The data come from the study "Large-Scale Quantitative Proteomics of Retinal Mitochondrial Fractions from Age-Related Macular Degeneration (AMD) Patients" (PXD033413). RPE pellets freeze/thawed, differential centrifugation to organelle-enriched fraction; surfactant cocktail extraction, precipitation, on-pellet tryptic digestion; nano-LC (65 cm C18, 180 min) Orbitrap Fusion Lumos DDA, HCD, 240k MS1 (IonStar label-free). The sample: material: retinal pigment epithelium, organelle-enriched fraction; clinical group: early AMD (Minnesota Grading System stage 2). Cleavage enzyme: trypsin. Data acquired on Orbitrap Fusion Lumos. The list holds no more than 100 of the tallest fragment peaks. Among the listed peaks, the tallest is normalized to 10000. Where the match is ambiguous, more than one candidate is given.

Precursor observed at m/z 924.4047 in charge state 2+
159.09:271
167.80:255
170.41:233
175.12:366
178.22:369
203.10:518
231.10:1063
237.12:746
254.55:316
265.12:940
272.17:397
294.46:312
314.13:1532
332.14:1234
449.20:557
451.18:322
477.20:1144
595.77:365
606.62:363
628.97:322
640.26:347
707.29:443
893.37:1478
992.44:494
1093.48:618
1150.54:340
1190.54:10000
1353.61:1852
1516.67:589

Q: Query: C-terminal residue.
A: Arginine (R)

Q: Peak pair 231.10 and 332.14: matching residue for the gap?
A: The match is threonine (T): gap 101.04, residue mass 101.05.

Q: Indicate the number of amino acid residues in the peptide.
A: 14 residues.

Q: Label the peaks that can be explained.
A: y1 (175.12), y5 (707.29), y6 (893.37), y7 (992.44), y8 (1093.48), y9 (1190.54), y9++ (595.77), y10 (1353.61), y11 (1516.67), b2 (231.10), b3 (332.14), b3-H2O (314.13), b4-H2O (477.20), b5-H2O (640.26), a2 (203.10), internal-TY-CO (237.12), internal-TY (265.12), imm. W (159.09)

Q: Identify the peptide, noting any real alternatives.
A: TETYYPTVWC(+57.02)WEGR
Assignment confidence: high

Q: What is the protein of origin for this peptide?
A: Phospholipase ABHD3 (ABHD3, Q8WU67), residues 77 to 90.